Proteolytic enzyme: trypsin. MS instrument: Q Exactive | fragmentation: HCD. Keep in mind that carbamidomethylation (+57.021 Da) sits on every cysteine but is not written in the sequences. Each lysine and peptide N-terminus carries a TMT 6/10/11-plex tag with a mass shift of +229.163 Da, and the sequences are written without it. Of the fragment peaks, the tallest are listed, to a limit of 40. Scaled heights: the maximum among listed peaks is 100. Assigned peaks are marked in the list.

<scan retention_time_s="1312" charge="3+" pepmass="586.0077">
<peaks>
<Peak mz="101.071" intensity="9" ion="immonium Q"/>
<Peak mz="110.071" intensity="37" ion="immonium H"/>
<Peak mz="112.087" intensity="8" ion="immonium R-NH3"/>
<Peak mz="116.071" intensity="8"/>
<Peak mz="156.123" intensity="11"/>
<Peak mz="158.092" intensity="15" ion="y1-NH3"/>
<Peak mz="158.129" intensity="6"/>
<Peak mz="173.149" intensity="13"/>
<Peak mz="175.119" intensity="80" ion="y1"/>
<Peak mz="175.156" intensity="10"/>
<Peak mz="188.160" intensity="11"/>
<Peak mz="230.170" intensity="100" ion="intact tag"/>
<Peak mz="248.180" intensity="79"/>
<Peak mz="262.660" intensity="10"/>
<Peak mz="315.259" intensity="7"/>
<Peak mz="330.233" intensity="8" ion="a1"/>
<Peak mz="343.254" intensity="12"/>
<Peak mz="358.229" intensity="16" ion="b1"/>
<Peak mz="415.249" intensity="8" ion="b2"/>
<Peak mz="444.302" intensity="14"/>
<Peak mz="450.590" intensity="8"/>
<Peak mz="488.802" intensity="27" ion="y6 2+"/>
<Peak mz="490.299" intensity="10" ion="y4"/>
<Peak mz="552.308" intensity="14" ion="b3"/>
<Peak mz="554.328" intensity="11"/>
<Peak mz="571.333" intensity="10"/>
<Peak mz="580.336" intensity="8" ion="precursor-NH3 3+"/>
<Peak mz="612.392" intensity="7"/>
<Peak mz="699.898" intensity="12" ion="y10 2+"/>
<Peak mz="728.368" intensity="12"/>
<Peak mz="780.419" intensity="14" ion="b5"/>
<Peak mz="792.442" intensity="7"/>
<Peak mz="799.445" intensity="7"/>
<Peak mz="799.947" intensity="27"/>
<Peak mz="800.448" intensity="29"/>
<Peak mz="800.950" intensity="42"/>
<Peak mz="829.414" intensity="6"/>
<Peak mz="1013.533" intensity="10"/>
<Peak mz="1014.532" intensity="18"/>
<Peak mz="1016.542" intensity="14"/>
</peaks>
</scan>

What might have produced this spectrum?
- QGHIDKETTIR (prob. 99%)

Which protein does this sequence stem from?
Desmoplakin a (DSP, I3JTG4), residues 1961 to 1971.

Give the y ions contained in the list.
y1, y4, y6 and y10.

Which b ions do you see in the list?
b1, b2, b3 and b5.

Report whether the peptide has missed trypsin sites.
1 found, after K6.